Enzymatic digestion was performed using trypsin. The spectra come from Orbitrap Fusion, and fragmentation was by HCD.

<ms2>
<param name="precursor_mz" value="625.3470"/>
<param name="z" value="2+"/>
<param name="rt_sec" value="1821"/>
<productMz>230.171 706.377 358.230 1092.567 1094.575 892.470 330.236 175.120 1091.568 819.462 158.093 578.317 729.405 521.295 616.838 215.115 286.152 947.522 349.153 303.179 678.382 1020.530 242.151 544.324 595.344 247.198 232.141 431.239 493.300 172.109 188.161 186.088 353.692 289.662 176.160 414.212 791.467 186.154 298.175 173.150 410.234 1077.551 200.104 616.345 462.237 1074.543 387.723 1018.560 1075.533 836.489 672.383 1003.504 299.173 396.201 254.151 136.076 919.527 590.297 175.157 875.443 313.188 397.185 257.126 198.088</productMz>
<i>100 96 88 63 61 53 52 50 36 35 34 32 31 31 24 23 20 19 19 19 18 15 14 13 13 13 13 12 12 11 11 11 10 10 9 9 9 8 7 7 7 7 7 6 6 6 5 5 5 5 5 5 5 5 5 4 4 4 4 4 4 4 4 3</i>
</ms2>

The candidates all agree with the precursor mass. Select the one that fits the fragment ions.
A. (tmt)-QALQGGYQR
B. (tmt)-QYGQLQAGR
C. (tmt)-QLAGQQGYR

Candidate B, (tmt)-QYGQLQAGR.

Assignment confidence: 99%
Peak labels:
imm Y: 136.08
y1-NH3: 158.09
QA-CO internal: 172.11
y1: 175.12
GQ internal: 186.09
QA internal: 200.10
y2-NH3: 215.12
cleaved tag: 230.17
y2: 232.14
QL internal: 242.15
QAG internal: 257.13
y3-NH3: 286.15
GQL internal: 299.17
y3: 303.18
LQA internal: 313.19
a1: 330.24
YGQ internal: 349.15
b1: 358.23
y4-NH3: 414.21
y4: 431.24
YGQL internal: 462.24
a2: 493.30
b2: 521.30
y5: 544.32
b3: 578.32
parent-H2O++: 616.35
parent-NH3++: 616.84
y6: 672.38
a4: 678.38
b4: 706.38
y7: 729.41
a5: 791.47
b5: 819.46
y8-NH3: 875.44
y8: 892.47
a6: 919.53
b6: 947.52
b7: 1018.56